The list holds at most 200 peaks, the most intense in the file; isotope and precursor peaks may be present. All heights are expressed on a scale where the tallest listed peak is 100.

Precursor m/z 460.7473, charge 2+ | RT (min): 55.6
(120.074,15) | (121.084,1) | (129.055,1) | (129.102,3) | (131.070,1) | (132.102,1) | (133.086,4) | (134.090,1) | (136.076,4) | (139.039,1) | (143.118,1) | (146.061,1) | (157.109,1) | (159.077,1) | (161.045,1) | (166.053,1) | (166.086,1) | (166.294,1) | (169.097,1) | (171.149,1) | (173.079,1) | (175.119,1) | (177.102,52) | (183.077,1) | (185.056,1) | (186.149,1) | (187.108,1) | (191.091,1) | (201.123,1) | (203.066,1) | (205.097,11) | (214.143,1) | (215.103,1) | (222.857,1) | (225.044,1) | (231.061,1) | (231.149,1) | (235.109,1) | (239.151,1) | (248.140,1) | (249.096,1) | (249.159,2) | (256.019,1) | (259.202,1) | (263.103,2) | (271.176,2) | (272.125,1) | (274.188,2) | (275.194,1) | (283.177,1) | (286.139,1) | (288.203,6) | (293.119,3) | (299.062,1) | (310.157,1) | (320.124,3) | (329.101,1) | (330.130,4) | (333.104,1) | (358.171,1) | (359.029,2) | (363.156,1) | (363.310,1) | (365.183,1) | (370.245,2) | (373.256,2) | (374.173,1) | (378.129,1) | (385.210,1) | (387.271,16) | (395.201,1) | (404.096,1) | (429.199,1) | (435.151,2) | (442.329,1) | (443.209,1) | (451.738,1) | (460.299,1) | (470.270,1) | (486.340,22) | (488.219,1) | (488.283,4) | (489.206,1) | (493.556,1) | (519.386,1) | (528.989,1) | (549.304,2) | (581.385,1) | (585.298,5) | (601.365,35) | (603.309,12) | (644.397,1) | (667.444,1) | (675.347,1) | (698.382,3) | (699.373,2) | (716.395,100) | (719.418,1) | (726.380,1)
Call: GFDDVVRL
Confidence in the match: 99%
Modified residues: none | Cleavages seen: 6 of 7 | Protein's organism: Homo sapiens | Measured neutral mass: 919.480 Da
Annotation: 132.102 is y1 +L, 288.203 is y2 +R, 387.271 is y3 +V, 486.340 is y4 +V, 601.365 is y5 +D, 716.395 is y6 +D, 205.097 is b2 +GF, 320.124 is b3 +D, 435.151 is b4 +D, 395.201 is b7 2+ +VVR, 271.176 is y2-NH3, 370.245 is y3-NH3, 698.382 is y6-H2O, 699.373 is y6-NH3, 177.102 is a2, 451.738 is parent-H2O 2+, 187.108 is internal-DV-CO, 203.066 is internal-DD-CO, 215.103 is internal-DV, 231.061 is internal-DD, 235.109 is internal-FD-CO, 263.103 is internal-FD, 330.130 is internal-DDV, 378.129 is internal-FDD, 429.199 is internal-DDVV, 470.270 is internal-DVVR

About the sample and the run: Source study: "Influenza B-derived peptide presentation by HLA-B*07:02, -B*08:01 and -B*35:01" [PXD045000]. Organism of origin: Homo sapiens. The sample: strain: C1R.B*35:01; material: B-lymphoblastoid cells; genotype: transfected with HLA-B*35:01; treatment: uninfected; extract: HLA class I peptides immunopurified with W6/32 antibody; fraction: pool 4. Which protease was used? None; the peptides were measured undigested. These spectra were measured on Q Exactive.